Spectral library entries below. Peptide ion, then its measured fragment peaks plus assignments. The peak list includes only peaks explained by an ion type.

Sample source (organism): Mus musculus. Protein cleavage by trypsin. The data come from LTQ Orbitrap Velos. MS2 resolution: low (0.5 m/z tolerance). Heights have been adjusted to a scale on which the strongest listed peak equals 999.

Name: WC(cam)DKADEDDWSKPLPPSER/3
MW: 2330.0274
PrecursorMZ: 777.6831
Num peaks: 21
585.26 207 y5
586.28 77 y5 iso1
598.96 141 y10^2
656.58 98 y11^2
795.48 999 y7
796.48 423 y7 iso1
835.93 61 y14^2
871.70 152 y15^2
874.04 41 b14^2
923.60 47 y8
935.81 89 y16^2
993.22 210 y17^2
1010.47 46 y9
1020.49 69 b8
1021.50 41 b8 iso1
1135.42 97 b9
1136.44 55 b9 iso1
1304.44 37 b10-17
1321.35 52 b10
1408.46 74 b11
1409.37 57 b11 iso1
Conf.: 99%

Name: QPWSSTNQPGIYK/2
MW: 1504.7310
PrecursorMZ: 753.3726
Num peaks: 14
310.25 262 y2
395.29 337 b3-17
482.29 200 b4-17
559.29 182 y5-18
577.35 999 y5
578.42 358 y5 iso1
705.36 378 y6
819.50 320 y7
1007.70 229 y9
1094.60 198 y10
1178.59 264 b11-18
1179.63 243 b11-18 iso1
1280.61 367 y11
1281.58 291 y11 iso1
Conf.: 99%